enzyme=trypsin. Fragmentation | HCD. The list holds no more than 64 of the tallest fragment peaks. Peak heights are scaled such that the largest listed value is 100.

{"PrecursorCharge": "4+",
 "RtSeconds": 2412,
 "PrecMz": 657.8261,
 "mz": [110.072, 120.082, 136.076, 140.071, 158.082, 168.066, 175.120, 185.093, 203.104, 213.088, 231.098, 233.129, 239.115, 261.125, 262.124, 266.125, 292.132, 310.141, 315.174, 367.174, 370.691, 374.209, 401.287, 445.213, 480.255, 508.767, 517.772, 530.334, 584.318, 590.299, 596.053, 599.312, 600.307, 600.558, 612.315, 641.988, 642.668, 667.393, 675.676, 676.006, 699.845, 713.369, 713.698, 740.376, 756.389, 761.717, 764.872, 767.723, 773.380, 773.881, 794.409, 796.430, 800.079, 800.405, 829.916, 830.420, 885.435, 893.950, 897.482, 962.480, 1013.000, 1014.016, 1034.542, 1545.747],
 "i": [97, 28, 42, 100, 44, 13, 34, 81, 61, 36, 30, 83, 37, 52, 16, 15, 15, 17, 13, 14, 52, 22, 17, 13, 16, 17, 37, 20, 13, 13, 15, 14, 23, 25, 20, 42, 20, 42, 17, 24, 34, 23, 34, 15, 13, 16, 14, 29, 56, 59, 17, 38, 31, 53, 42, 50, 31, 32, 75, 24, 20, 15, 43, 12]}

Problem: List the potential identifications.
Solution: ETPYLTHQIFNSYHTEHELLR, probability 99%

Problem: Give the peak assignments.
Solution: {"175.120": "y1", "401.287": "y3", "530.334": "y4", "667.393": "y5", "796.430": "y6", "897.482": "y7", "1034.542": "y8", "517.772": "y8++", "599.312": "y9++", "699.845": "y11++", "1545.747": "y12", "773.380": "y12++", "829.916": "y13++", "893.950": "y14++", "962.480": "y15++", "641.988": "y15+++", "1013.000": "y16++", "675.676": "y16+++", "713.369": "y17+++", "767.723": "y18+++", "800.079": "y19+++", "600.307": "y19++++", "231.098": "b2", "508.767": "y8-H2O++", "590.299": "y9-H2O++", "764.872": "y12-NH3++", "885.435": "y14-NH3++", "213.088": "b2-H2O", "310.141": "b3-H2O", "203.104": "a2", "233.129": "int PY-CO", "239.115": "int TH", "261.125": "int PY", "266.125": "int HQ", "367.174": "int THQ", "374.209": "int PYL", "480.255": "int LTHQ", "612.315": "int PYLTH", "740.376": "int PYLTHQ", "110.072": "Imm-H", "120.082": "Imm-F", "136.076": "Imm-Y", "600.558": "y19++++ isotope", "676.006": "y16+++ isotope", "713.698": "y17+++ isotope", "773.881": "y12++ isotope", "830.420": "y13++ isotope"}